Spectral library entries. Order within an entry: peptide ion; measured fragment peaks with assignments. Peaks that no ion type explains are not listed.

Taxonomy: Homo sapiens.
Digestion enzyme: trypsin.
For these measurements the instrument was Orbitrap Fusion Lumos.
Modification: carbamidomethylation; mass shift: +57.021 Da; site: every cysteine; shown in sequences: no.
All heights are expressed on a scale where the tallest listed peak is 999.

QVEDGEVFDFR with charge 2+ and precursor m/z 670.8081
120.080=84 (Imm-F),
175.118=185 (y1),
200.139=437 (a2),
210.123=152 (b2-H2O),
211.107=123 (b2-NH3),
228.134=146 (b2),
284.087=50 (EDG-H2O internal),
302.098=92 (EDG internal),
305.160=42 (y2-NH3),
322.187=999 (y2),
339.166=77 (b3-H2O),
340.148=59 (b3-NH3),
357.177=54 (b3),
437.213=135 (y3),
454.188=57 (b4-H2O),
512.199=81 (b5-NH3),
584.280=273 (y4),
661.802=287 (prec-H2O^2+),
683.349=320 (y5),
812.390=110 (y6),
869.412=436 (y7),
984.440=335 (y8),
1001.417=170 (b9-H2O),
1095.480=127 (y9-H2O),
1113.482=734 (y9),
1212.547=87 (y10)
Assignment confidence: almost certain, 99%

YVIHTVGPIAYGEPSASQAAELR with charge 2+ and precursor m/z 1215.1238
175.118=82 (y1),
221.103=39 (HT-H2O internal),
223.155=49 (IH-CO internal),
235.143=61 (a2),
239.113=129 (HT internal),
251.150=106 (IH internal),
263.139=102 (b2),
288.203=120 (y2),
320.171=36 (HTV-H2O internal),
338.184=48 (HTV internal),
352.198=73 (IHT internal),
395.204=68 (HTVG internal),
451.266=34 (VIHT internal),
485.288=126 (a4),
488.282=27 (y4),
513.283=244 (b4),
559.324=44 (y5),
586.338=89 (a5),
596.320=242 (b5-H2O),
614.330=390 (b5),
669.373=42 (y6-H2O),
695.389=328 (b6-H2O),
713.399=176 (b6),
752.417=50 (b7-H2O),
770.420=267 (b7),
774.415=40 (y7),
845.441=37 (y8),
867.481=30 (b8),
980.557=94 (b9),
1012.498=36 (y10-NH3),
1018.515=112 (y20-H2O^2+),
1027.520=202 (y20^2+),
1028.023=284 (y20^2+ isotope),
1029.533=542 (y10),
1051.598=105 (b10),
1075.555=49 (y21-NH3^2+),
1084.061=62 (y21^2+),
1158.581=49 (y11),
1206.121=193 (prec-H2O^2+),
1206.621=327 (prec-NH3^2+),
1378.663=269 (y13),
1400.716=126 (b13),
1449.697=207 (y14),
1450.702=210 (y14 isotope),
1562.794=34 (y15),
1659.840=458 (y16),
1716.856=999 (y17),
1815.926=352 (y18),
1916.970=263 (y19)
Assignment confidence: almost certain, 99%

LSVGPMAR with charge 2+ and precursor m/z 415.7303
104.053=16 (Imm-M),
127.086=27 (GP-CO internal),
129.102=63 (VG-CO internal),
155.081=24 (GP internal),
157.097=15 (VG internal),
158.092=27 (y1-NH3),
159.113=78 (SV-CO internal),
173.128=267 (a2),
175.119=161 (y1),
183.113=56 (b2-H2O),
187.107=32 (SV internal),
201.123=237 (b2),
226.117=16 (SVG-H2O internal),
229.100=14 (PM internal),
229.132=19 (y2-NH3),
237.628=154 (y4^2+),
244.130=26 (SVG internal),
246.156=32 (y2),
266.140=22 (y5^2+),
282.181=54 (b3-H2O),
286.121=11 (GPM internal),
300.137=15 (PMA internal),
357.159=13 (GPMA internal),
357.213=12 (b4),
377.197=50 (y3),
457.225=58 (y4-NH3),
474.249=302 (y4),
514.245=84 (y5-NH3),
531.271=999 (y5),
630.339=654 (y6),
699.363=56 (y7-H2O),
717.370=652 (y7)
Assignment confidence: almost certain, 99%

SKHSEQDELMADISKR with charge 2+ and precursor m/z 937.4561
175.118=392 (y1),
216.135=235 (b2),
225.097=186 (HS internal),
335.182=402 (b3-H2O),
353.196=203 (b3),
390.249=268 (y3),
503.333=573 (y4),
689.395=283 (y6),
820.440=292 (y7),
829.896=999 (y14^2+),
928.453=211 (prec-H2O^2+),
928.962=281 (prec-NH3^2+),
929.457=392 (prec-NH3^2+ isotope),
933.522=370 (y8),
1062.562=264 (y9),
1177.580=307 (y10),
1305.638=422 (y11),
1434.706=449 (y12),
1521.722=844 (y13),
1522.728=919 (y13 isotope)
Assignment confidence: almost certain, 99%